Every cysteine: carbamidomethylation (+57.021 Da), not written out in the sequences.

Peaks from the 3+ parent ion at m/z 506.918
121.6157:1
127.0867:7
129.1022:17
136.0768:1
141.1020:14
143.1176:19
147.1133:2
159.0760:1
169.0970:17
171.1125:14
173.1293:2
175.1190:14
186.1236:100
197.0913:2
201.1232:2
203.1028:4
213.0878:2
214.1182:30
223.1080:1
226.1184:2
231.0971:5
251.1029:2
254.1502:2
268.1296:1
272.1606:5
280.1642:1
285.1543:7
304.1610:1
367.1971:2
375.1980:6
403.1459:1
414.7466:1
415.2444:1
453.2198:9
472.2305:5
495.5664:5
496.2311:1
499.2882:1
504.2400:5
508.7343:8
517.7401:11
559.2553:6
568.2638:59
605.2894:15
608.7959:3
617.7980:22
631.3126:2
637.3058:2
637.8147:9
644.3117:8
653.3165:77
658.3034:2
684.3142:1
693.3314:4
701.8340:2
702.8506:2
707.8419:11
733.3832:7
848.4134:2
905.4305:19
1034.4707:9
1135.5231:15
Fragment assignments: y1 = 175.1190 | y2 = 304.1610 | y3 = 375.1980 | y4 = 504.2400 | y5 = 605.2894 | y6 = 733.3832 | y6²⁺ = 367.1971 | y7 = 848.4134 | y8 = 905.4305 | y8²⁺ = 453.2198 | y9 = 1034.4707 | y9²⁺ = 517.7401 | y10 = 1135.5231 | y10²⁺ = 568.2638 | y11²⁺ = 617.7980 | y12²⁺ = 653.3165 | y13²⁺ = 702.8506 | b2 = 214.1182 | b3 = 285.1543 | y9-H2O²⁺ = 508.7343 | y10-H2O²⁺ = 559.2553 | y11-H2O²⁺ = 608.7959 | y12-H2O²⁺ = 644.3117 | b2-NH3 = 197.0913 | b3-NH3 = 268.1296 | a2 = 186.1236 | VA-CO internal = 143.1176 | VA internal = 171.1125 | VT-CO internal = 173.1293 | VT internal = 201.1232 | TE-CO internal = 203.1028 | TE-H2O internal = 213.0878 | TE internal = 231.0971 | AVT-H2O internal = 254.1502 | AVT internal = 272.1606 | TEGD internal = 403.1459
Suggested sequence: NVAVTEGDKTEAER (0.99)
Modified residues: none | Formula: C61H103N19O26 | Matched intensity: 81% | Precursor neutral mass: 1517.732 Da | Residues the ladder does not order: none

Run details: The digesting enzyme was trypsin.